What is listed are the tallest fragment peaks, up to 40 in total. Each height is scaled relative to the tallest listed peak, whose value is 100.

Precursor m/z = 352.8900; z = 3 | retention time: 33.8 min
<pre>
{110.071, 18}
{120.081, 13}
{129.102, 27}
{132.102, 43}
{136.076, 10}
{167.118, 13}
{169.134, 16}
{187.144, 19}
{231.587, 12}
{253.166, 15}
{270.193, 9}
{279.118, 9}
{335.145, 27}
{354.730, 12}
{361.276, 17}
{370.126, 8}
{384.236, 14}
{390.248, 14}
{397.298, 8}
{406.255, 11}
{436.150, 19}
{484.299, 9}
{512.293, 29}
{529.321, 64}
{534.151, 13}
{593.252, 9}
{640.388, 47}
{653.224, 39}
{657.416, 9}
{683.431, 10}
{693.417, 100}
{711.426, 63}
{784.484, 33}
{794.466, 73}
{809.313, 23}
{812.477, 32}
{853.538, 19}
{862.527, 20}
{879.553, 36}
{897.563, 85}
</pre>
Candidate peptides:
- IRNQKATIL - almost certain
Matched intensity: 46% | Bonds covered: 7 of 8 | From protein: Golgin subfamily A member 5 (GOLGA5, Q8TBA6) | Position in protein: 70-78 | Protein's organism: Homo sapiens | Precursor neutral mass: 1055.648 Da
What each peak is: 132.102 = y1; 270.193 = b2; 384.236 = b3; 512.293 = b4; 640.388 = b5; 711.426 = b6; 812.477 = b7; 253.166 = b2-NH3; 693.417 = b6-H2O; 794.466 = b7-H2O; 484.299 = a4; 683.431 = a6; 784.484 = a7

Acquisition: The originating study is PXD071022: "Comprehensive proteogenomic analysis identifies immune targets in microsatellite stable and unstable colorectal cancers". In terms of species, the sample is from Homo sapiens. The sample: material: primary tumor tissue (colon); clinical group: colorectal adenocarcinoma; extract: HLA class I peptides (W6/32 immunoprecipitation). The peptides were measured without protease digestion. The peptides were measured on Orbitrap Ascend.